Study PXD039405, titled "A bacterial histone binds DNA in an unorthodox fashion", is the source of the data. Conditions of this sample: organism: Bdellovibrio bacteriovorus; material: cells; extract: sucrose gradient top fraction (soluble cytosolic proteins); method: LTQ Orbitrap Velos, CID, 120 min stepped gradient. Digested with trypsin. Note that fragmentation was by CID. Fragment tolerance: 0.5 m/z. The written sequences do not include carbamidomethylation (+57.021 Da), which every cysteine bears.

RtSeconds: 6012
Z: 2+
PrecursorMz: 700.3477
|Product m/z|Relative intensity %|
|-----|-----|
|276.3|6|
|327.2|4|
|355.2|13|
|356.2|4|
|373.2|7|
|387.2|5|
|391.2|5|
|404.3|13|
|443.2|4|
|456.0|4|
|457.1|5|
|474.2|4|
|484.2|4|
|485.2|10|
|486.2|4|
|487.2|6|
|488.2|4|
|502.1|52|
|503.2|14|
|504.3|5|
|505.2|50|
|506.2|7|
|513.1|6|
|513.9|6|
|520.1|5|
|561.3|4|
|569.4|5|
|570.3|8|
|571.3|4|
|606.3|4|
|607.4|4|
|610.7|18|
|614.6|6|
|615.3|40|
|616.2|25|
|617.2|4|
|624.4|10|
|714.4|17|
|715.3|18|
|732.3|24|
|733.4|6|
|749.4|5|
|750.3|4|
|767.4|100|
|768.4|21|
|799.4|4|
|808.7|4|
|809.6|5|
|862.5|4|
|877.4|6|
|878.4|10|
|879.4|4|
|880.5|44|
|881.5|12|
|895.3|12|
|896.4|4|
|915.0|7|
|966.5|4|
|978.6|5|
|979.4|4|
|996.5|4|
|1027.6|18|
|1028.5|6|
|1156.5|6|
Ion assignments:
- y2 +TR, 276.3
- y3 +Q, 404.3
- y4 +T, 505.2
- y6 +VY, 767.4
- y7 +L, 880.5
- y8 +F, 1027.6
- y9 +E, 1156.5
- b3 +ENE, 373.2
- b4 +F, 520.1
- b6 +LV, 732.3
- b7 +Y, 895.3
- b8 +T, 996.5
- y3-NH3, 387.2
- y4-H2O, 487.2
- y6-H2O, 749.4
- y7-H2O, 862.5
- b3-H2O, 355.2
- b4-H2O, 502.1
- b5-H2O, 615.3
- b6-H2O, 714.4
- b6-NH3, 715.3
- b7-H2O, 877.4
- b7-NH3, 878.4
- y4 isotope, 506.2
- b6 isotope, 733.4
- y6 isotope, 768.4
- b7-NH3 isotope, 879.4
- y7 isotope, 881.5
- b7 isotope, 896.4
- y8 isotope, 1028.5
Peptide call: ENEFLVYTQTR
Chance of being right: 99%
Other possibilities: none close
Modified residues: none; Theoretical neutral mass: 1398.6779 Da; Explained intensity: 71%; Bond coverage: 8 of 10; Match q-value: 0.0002; Protein: Uncharacterized protein (B9G79_10865, A0A1Z3N9C4); Location: 316-326; Neutral mass: 1398.681 Da; Order not fixed by the main ion series: E1-N2, T10-R11